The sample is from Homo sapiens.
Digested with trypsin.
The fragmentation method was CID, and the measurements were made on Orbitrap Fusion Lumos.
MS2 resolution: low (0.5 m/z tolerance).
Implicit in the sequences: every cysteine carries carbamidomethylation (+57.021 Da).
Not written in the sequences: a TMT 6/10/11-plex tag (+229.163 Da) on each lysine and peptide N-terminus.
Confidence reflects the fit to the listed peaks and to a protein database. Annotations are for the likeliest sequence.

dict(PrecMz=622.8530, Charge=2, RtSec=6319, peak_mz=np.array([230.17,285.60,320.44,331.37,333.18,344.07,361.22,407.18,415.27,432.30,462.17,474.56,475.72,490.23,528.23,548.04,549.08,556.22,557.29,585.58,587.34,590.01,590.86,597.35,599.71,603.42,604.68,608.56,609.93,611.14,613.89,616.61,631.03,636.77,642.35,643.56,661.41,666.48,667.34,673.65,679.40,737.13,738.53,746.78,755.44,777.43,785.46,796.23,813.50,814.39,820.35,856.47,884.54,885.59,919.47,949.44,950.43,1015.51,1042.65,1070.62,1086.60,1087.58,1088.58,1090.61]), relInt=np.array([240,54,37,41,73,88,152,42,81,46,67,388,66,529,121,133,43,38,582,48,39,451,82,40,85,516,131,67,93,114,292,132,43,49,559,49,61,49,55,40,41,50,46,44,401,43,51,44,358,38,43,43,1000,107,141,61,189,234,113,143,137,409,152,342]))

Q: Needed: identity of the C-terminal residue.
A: R, arginine.

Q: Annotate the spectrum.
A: 432.30: y3 +AWR, 642.35: y5 +PI, 755.44: y6 +I, 884.54: y7 +E, 490.23: b2 +ME, 603.42: b3 +I, 813.50: b5 +PI, 1070.62: b7 +AW, 415.27: y3-NH3, 528.23: y4-NH3, 738.53: y6-NH3, 333.18: a1, 785.46: a5, 1042.65: a7, 361.22: y2 or b1, 613.89: p-H2O 2+, 814.39: b5 13C, 885.59: y7 13C

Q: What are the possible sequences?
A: MEIPIAWR
Conf.: very high, 99%